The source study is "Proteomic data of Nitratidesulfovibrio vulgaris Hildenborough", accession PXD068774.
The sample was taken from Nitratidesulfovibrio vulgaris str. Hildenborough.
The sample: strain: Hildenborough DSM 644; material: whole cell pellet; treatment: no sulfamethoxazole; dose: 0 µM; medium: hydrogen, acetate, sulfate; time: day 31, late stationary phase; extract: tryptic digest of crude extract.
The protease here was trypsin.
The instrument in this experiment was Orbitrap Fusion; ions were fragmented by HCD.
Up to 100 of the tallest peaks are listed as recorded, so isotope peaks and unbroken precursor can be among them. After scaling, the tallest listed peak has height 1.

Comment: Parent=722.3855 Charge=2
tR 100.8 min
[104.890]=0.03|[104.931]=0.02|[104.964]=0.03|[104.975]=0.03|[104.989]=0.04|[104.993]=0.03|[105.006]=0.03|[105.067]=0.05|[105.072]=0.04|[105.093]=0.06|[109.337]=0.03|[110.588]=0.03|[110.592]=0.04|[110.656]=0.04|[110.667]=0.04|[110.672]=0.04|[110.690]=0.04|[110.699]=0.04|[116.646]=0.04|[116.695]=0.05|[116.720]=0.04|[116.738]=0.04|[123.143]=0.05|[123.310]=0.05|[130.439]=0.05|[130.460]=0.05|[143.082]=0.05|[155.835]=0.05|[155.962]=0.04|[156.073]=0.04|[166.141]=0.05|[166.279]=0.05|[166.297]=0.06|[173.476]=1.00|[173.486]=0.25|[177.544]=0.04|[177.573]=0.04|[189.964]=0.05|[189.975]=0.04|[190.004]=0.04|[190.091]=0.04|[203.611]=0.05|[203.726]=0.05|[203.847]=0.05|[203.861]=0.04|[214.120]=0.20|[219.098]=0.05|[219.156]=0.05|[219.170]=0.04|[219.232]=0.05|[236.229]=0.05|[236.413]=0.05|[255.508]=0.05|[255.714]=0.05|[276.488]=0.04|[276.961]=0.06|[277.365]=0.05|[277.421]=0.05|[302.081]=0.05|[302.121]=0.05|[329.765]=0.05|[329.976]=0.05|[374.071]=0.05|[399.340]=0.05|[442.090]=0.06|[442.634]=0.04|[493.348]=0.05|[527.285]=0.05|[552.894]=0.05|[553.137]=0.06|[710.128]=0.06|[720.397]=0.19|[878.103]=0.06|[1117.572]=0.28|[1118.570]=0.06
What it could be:
#1 AAALPYHPFDLTK, good
Chemical formula: C69H102N16O18 | Theoretical neutral mass: 1442.7558 Da | Mass error: +0.4 ppm | Matched intensity: 15% | Cleavages seen: 4 of 12 | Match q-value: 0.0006 | Source protein: Catalase (katA, Q72WJ8) | Residues: 268-280 | Protein's organism: Nitratidesulfovibrio vulgaris | Measured neutral mass: 1442.756 Da | Order taken from the database: P5-H7, P8-K13
Ion assignments: 720.397: y(6) | 1117.572: y(9) | 143.082: b(2) | 214.120: b(3) | 1118.570: y(9) isotope